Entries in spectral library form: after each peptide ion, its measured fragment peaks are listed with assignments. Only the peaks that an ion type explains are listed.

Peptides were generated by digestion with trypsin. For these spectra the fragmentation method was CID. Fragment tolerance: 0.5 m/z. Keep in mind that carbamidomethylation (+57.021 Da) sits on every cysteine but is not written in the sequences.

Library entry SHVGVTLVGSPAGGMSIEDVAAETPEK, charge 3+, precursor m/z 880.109
(456.28, 94) [y4-18]  (474.36, 261) [y4]  (603.33, 71) [y5]  (674.16, 148) [y6]  (710.64, 130) [y13^2 or b16-18^2]  (719.56, 67) [b16^2]
(745.57, 190) [y7]  (767.07, 99) [b17-18^2]  (776.02, 77) [b17^2]  (840.61, 107) [b18^2]  (844.63, 77) [y8]  (850.59, 123) [b9]
(938.53, 117) [b20-18^2]  (947.61, 215) [b20^2]  (983.01, 195) [b21^2]  (1018.50, 76) [b22^2]  (1071.07, 118) [y22-18^2]  (1074.00, 168) [b23-18^2]
(1082.99, 999) [b23^2]  (1088.45, 94) [y10]  (1133.73, 543) [b24^2]  (1201.64, 86) [y11]  (1246.90, 180) [b26^2]
Confidence: 0.99

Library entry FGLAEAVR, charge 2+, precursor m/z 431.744
(175.12, 40) [y1]  (177.10, 40) [a2]  (205.02, 175) [b2]  (329.82, 84) [y6^2]  (345.27, 162) [y3]  (423.00, 213) [parent-18^2]
(474.43, 569) [y4]  (518.35, 59) [b5]  (545.36, 999) [y5]  (546.38, 28) [y5 iso1]  (589.39, 53) [b6]  (658.47, 223) [y6]
(688.31, 46) [b7]  (715.41, 204) [y7]
Confidence: 0.99

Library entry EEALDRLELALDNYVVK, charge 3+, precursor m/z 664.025
(425.98, 80) [y7^2]  (461.38, 92) [y8^2]  (517.85, 160) [y9^2]  (535.15, 89) [b9^2]  (570.83, 388) [b10^2]  (618.35, 331) [b11-18^2]
(622.41, 162) [y5]  (627.27, 164) [b11^2]  (716.98, 131) [y12^2]  (737.45, 999) [y6]  (738.32, 85) [y6 iso1]  (741.81, 74) [b13^2]
(774.60, 218) [y13^2]  (809.45, 179) [b7-18]  (831.30, 141) [y14^2]  (850.44, 786) [y7]  (851.53, 227) [y7 iso1]  (866.61, 170) [y15^2]
(873.03, 109) [b15^2]  (913.50, 675) [b16-18^2]  (921.44, 557) [y8]  (1034.60, 221) [y9]
Confidence: 0.99

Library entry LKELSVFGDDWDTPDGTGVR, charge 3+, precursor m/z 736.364
(351.32, 211) [y7^2]  (401.77, 173) [y8^2]  (489.40, 204) [y5]  (543.43, 143) [a5 or y10-18^2]  (571.55, 109) [b5]  (670.46, 260) [b6]
(701.59, 999) [y7]  (702.47, 129) [y7 iso1]  (703.66, 231) [b12^2]  (769.32, 267) [y14^2]  (802.45, 388) [y8]  (859.93, 156) [b15^2]
(917.58, 335) [y9]  (918.69, 158) [y9 iso1]  (989.41, 102) [b9]  (1104.52, 161) [b10]  (1290.76, 98) [b11]
Confidence: 0.99

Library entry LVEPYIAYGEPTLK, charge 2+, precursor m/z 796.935
(342.28, 41) [b3]  (440.32, 37) [y4-18]  (577.82, 23) [y10^2]  (587.27, 48) [y5]  (602.42, 24) [b5]  (626.41, 406) [y11^2]
(644.47, 368) [y6]  (687.39, 36) [a6]  (690.87, 301) [y12^2]  (697.46, 25) [b6-18]  (715.32, 258) [b6]  (768.38, 39) [b7-18]
(786.54, 32) [b7]  (807.36, 268) [y7]  (878.40, 516) [y8]  (931.47, 18) [b8-18]  (949.45, 219) [b8]  (991.47, 126) [y9]
(1006.40, 82) [b9]  (1135.61, 109) [b10]  (1154.60, 49) [y10]  (1251.57, 999) [y11]  (1380.73, 177) [y12]  (1446.63, 46) [b13]
Confidence: 0.99

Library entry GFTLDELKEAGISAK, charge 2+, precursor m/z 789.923
(306.22, 238) [b3]  (475.34, 207) [y5]  (516.27, 185) [b5-18]  (546.48, 543) [y6]  (580.87, 436) [y11^2]  (645.34, 262) [b6-18]
(675.37, 999) [y7]  (688.12, 626) [y13^2]  (758.50, 313) [b7-18]  (776.47, 133) [b7]  (803.55, 436) [y8]  (916.65, 529) [y9]
(917.60, 275) [y9 iso1]  (1033.59, 285) [b9]  (1045.62, 560) [y10]  (1104.64, 306) [b10]  (1160.64, 936) [y11]  (1274.82, 293) [b12]
(1275.77, 125) [b12 iso1]  (1374.67, 245) [y13]
Confidence: 0.99